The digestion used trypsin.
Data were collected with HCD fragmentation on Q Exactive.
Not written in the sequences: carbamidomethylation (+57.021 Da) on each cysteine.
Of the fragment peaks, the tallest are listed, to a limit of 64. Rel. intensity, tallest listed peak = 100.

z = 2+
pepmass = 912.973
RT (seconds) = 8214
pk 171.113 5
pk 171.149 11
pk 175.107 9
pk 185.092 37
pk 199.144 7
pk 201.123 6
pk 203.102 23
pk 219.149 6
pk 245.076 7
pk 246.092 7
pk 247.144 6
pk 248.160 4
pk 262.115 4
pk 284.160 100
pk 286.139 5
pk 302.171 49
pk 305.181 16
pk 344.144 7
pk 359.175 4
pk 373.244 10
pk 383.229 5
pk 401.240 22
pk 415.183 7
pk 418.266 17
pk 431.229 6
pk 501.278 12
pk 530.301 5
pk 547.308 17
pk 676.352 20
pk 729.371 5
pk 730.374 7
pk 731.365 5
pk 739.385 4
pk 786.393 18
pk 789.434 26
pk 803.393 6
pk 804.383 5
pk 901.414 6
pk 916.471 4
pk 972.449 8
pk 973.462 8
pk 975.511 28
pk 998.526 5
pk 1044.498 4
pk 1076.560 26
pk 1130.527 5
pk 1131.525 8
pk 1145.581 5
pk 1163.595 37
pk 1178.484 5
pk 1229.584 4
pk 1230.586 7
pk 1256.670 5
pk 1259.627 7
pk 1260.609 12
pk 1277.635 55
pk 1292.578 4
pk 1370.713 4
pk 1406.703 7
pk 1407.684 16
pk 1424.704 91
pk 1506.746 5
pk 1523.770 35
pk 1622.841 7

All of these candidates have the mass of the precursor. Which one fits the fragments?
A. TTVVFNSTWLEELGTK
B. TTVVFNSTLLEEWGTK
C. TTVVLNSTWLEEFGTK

TTVVFNSTWLEELGTK (A).

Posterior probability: 99%
Peaks accounted for: internal LG (171.113) | internal VV-CO (171.149) | a2+ (175.107) | b2-H2O+ (185.092) | internal VV (199.144) | internal TV (201.123) | b2+ (203.102) | internal VF-CO (219.149) | internal VF (247.144) | y2+ (248.160) | b3-H2O+ (284.160) | b3+ (302.171) | y3+ (305.181) | a4+ (373.244) | b4-H2O+ (383.229) | b4+ (401.240) | y4+ (418.266) | b5-H2O+ (530.301) | y5+ (547.308) | y6+ (676.352) | b7-H2O+ (731.365) | y7+ (789.434) | y8+ (975.511) | y9+ (1076.560) | y10-H2O+ (1145.581) | y10+ (1163.595) | y11-H2O+ (1259.627) | y11+ (1277.635) | y12-H2O+ (1406.703) | b12+ (1407.684) | y12+ (1424.704) | y13-NH3+ (1506.746) | y13+ (1523.770) | y14+ (1622.841)